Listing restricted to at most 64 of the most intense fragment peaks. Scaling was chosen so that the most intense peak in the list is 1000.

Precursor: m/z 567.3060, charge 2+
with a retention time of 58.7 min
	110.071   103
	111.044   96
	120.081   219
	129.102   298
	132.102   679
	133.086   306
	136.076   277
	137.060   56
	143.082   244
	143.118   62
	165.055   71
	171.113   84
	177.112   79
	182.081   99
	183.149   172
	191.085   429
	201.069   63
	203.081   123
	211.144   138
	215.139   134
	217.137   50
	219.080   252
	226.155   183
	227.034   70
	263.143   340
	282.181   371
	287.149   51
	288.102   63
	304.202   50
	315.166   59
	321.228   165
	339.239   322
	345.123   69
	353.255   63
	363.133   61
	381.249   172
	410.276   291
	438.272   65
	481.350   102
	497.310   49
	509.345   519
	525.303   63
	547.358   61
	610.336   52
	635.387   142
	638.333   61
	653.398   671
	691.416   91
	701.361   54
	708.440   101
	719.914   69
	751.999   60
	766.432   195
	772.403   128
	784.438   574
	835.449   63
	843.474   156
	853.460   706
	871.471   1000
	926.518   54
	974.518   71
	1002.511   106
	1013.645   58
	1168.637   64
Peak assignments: 132.102 = y1 +L | 263.143 = y2 +M | 226.155 = b2 +KP | 339.239 = b3 +I | 410.276 = b4 +A | 509.345 = b5 +V | 653.398 = b7 +GS | 784.438 = b8 +M | 871.471 = b9 +S | 1002.511 = b10 +M | 321.228 = b3-H2O | 635.387 = b7-H2O | 766.432 = b8-H2O | 853.460 = b9-H2O | 481.350 = a5 | 843.474 = a9 | 974.518 = a10 | 143.118 = internal AV-CO | 171.113 = internal AV | 183.149 = internal PI-CO | 191.085 = internal SM-CO | 201.069 = internal SM-H2O | 211.144 = internal PI | 219.080 = internal SM | 282.181 = internal PIA | 315.166 = internal AVGS | 363.133 = internal GSMS | 381.249 = internal PIAV | 438.272 = internal PIAVG | 525.303 = internal PIAVGS
Sequence: KPIAVGSMSML
Match probability: 0.99
Mods: none; Molecular formula: C49H88N12O14S2; Backbone bonds with an ion: 8 of 10; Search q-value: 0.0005; Organism: Homo sapiens; Measured neutral mass: 1132.597 Da; Stretches of unproven order: K1-P2, G6-S7

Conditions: Sample source (organism): Homo sapiens. Recorded for this sample: material: lung tumor tissue; clinical group: non-small cell lung carcinoma; extract: MHC class I immunoprecipitation (W6/32), eluted peptides. The peptides were not produced by a protease digestion step. The instrument used was orbitrap.